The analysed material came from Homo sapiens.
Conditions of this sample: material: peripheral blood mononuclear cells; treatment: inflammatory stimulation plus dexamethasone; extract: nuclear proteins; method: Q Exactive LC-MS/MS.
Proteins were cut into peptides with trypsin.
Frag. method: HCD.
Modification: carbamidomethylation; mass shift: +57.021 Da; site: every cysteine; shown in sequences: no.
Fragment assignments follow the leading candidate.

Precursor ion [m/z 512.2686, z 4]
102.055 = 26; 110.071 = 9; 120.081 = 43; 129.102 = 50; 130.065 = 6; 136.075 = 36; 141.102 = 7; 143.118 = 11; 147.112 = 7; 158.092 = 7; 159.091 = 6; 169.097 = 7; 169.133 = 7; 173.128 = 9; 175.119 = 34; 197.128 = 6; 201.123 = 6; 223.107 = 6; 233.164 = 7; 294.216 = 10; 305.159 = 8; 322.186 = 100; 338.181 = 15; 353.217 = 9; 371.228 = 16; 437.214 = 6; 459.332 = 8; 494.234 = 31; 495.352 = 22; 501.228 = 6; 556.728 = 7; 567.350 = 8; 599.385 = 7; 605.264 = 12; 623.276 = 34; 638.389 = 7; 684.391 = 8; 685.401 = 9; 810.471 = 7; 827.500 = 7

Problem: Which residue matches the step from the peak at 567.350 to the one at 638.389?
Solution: It works out to 71.039, which fits alanine (A) (residue mass 71.037).

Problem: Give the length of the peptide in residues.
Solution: The peptide has 19 residues.

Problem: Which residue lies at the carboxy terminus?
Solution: Arginine (R)

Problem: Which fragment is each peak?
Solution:
175.12	y1
322.19	y2
437.21	y3
494.23	y4
623.28	y5
371.23	b3
567.35	b5
638.39	b6
810.47	b8
158.09	y1-NH3
305.16	y2-NH3
605.26	y5-H2O
353.22	b3-H2O
169.13	int PV-CO
197.13	int PV
102.06	imm. E
120.08	imm. F

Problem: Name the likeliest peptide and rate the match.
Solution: KLEPVATAKEDAGLEGDFR, probability 99%

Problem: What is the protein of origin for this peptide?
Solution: Tyrosine-protein kinase Fgr (FGR, P09769), residues 8 to 26.